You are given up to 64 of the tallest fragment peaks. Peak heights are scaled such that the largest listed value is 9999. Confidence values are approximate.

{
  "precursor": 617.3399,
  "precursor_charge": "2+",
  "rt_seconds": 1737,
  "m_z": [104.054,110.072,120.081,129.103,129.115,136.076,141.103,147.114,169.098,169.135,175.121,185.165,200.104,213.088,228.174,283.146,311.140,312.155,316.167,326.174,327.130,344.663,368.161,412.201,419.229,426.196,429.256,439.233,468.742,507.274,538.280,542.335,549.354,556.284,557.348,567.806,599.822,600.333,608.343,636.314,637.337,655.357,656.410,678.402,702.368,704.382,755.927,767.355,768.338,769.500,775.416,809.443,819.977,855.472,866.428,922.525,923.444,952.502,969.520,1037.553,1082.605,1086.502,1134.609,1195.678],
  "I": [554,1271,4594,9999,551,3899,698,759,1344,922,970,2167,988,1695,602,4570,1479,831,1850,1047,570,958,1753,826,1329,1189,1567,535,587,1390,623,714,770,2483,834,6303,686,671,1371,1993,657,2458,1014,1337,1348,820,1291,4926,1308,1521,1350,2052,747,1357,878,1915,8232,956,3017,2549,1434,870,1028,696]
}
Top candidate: VPDLMEFVRK, probability 99%
Mods: none
Formula: C56H92N14O15S
Mass error: +5.3 ppm
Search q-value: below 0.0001
Protein match: Riboflavin biosynthesis protein RibBA (ribBA, A0A8S0WGE8)
Location: 174-183
Neutral mass: 1232.665 Da
Order not shown by the fragments: F7-R9
Fragment ions: y1 (147.114), y4 (549.354), y5 (678.402), y6 (809.443), y7 (922.525), y8 (1037.553), y9 (1134.609), y9^2+ (567.806), b3 (312.155), b5 (556.284), y1-H2O (129.103), a2 (169.135), int(PDL) (326.174), immonium M (104.054), immonium F (120.081), immonium R (129.115)
Likely interfering peptide: FYGVMEGQFR, 2+, precursor 617.29. Ions: y1 (175.121), b2 (311.140), b3 (368.161), y4 (507.274), y5 (636.314), y6 (767.355), y7 (866.428), y8 (923.444)

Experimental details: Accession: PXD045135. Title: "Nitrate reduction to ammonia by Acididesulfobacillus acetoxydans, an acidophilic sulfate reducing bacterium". The sample was prepared from Acididesulfobacillus acetoxydans. Digestion of the proteins employed trypsin. Fragmentation by HCD; spectra measured on Orbitrap Exploris 480.